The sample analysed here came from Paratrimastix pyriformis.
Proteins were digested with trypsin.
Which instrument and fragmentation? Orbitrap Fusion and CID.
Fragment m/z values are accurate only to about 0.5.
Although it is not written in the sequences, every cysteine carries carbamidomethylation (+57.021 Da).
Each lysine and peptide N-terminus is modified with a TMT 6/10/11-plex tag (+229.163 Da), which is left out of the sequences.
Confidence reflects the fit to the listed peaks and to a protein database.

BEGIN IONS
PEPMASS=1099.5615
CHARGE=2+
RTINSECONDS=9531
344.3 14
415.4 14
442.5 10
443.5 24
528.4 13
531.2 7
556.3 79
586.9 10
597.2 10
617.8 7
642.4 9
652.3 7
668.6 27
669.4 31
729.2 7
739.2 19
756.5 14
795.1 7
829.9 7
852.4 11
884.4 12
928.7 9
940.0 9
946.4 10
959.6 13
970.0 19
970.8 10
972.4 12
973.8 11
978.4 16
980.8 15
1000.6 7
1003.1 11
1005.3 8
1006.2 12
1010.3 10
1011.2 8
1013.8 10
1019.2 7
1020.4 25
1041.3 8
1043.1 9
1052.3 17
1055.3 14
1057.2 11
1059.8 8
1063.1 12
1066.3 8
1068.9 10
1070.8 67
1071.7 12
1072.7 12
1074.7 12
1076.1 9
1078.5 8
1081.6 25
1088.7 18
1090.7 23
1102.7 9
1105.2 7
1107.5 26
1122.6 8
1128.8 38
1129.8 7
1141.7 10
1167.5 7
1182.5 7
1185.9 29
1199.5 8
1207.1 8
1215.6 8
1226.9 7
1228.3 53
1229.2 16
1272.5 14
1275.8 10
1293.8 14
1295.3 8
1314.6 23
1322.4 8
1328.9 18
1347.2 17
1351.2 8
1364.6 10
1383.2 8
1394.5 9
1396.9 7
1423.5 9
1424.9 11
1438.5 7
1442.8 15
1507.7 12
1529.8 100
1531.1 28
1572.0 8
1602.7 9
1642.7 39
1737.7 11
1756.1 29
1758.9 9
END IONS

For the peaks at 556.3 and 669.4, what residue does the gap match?
The gap amounts to 113.1; the matching residue is leucine or isoleucine (L/I) at residue mass 113.1.

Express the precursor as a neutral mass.
First m/z − 1.00728, then × 2: 2197.108 Da.

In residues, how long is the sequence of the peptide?
18 residues in total.

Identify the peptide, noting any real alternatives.
NVLLSQEDSMLAAMFSGR
Confidence in the match: 0.99

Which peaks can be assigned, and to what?
344.3,b1
415.4,a2
443.5,b2
528.4,a3
556.3,b3
597.2,y5
668.6,y6
669.4,b4
756.5,b5 or y14-18^2
852.4,y8
1013.8,b7
1070.8,y10
1071.7,y10 iso1
1090.7,p-18^2
1128.8,b8
1129.8,b8 iso1
1167.5,y11-18
1185.9,y11
1215.6,b9
1314.6,y12
1328.9,b10-18
1442.8,y13
1529.8,y14
1531.1,b12
1642.7,y15
1756.1,y16

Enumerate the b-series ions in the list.
b1, b2, b3, b4, b7, b8, b9 and b12.

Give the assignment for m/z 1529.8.
The ion at m/z 1529.8 is y14, corresponding to the last 14 residues (SQEDSMLAAMFSGR), charge 1+.

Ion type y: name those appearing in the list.
y5, y6, y8, y10, y11, y12, y13, y14, y15 and y16.

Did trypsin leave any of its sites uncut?
None present.